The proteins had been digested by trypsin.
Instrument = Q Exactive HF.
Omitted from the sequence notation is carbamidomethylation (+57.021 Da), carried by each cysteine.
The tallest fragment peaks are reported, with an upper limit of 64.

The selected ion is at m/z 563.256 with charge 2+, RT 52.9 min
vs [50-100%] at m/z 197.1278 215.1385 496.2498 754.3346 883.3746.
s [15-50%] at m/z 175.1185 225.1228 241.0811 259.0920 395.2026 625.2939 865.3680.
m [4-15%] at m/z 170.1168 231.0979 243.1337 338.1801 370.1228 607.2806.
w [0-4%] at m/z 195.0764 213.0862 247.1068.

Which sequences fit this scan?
{"EIEEETGYR": "99%"}

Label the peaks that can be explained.
215.1385 is a2, 883.3746 is y7, 496.2498 is y4, 754.3346 is y6, 625.2939 is y5, 395.2026 is y3, 175.1185 is y1, 241.0811 is EE-H2O internal, 865.3680 is y7-H2O, 225.1228 is b2-H2O, 259.0920 is EE internal, 338.1801 is y2, 243.1337 is b2, 607.2806 is y5-H2O, 231.0979 is ET internal, 213.0862 is ET-H2O internal

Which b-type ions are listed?
b2.